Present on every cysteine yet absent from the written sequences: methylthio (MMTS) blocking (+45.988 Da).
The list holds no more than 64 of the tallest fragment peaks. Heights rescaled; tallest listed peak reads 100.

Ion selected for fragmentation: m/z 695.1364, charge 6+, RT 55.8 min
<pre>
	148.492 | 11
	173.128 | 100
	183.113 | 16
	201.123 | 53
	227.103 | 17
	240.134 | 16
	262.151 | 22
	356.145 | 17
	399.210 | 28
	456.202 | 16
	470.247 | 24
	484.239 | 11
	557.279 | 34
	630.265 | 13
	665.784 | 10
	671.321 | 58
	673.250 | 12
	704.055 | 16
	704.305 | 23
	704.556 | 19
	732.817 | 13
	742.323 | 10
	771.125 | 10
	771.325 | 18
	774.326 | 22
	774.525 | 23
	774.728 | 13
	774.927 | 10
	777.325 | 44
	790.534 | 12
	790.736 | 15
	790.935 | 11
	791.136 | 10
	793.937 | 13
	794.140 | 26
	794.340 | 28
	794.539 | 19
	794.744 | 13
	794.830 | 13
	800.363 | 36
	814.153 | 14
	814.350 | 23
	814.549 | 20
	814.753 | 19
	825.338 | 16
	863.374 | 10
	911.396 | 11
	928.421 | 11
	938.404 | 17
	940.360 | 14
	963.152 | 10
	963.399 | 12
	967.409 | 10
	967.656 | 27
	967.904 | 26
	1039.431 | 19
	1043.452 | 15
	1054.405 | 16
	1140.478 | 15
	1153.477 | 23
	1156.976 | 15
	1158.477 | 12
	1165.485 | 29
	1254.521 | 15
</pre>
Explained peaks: 262.151 y2; 399.210 y3; 470.247 y4; 557.279 y5; 671.321 y6; 800.363 y7; 928.421 y8; 1043.452 y9; 1158.477 y10; 630.265 y11++; 665.784 y12++; 794.830 y14++; 1165.485 y20++; 777.325 y20+++; 938.404 y24+++; 201.123 b2; 911.396 y8-NH3; 456.202 y8-NH3++; 1156.976 y20-NH3++; 183.113 b2-H2O; 484.239 b5-NH3; 173.128 a2; 227.103 internal PE; 356.145 internal PEE; 742.323 internal PEEEEK
Best hit: VTVSNEHEEVDNPEEKPEEEEKEEATDDQENSAHSR
Certainty: 90%
Modified residues: none
Monoisotopic mass: 4164.7752 Da
Error: -0.1 ppm
Intensity explained: 50%
Backbone bonds with an ion: 15 of 35
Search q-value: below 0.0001
Species: Mus musculus
Neutral mass: 4164.775 Da
Stretches of unproven order: V1-T2, V3-N12, P13-K16, P17-K22, S35-R36

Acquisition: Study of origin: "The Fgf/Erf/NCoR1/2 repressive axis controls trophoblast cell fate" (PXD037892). This one is from Mus musculus. The study asks how Fgf/Erk signalling inhibition in mouse trophoblast stem cells turns the repressor Erf into a partner of the NCoR1/2 co-repressor complex to drive differentiation. Flag-tagged Erf or Tbl1x was pulled down from nuclear extracts of PD0325901-treated cells and interactors were identified by mass spectrometry. These two runs are Tbl1x-3xFlag pull-downs after PD treatment. Recorded for this sample: strain: TSGFP trophoblast stem cell line; material: trophoblast stem cells; genotype: Tbl1x-3xFlag overexpression; treatment: PD0325901; dose: 3 µM; extract: anti-FLAG co-immunoprecipitation of nuclear extract, on-bead digest; method: Orbitrap Fusion Lumos. The protein sample was treated with trypsin for digestion. For these spectra the fragmentation method was HCD.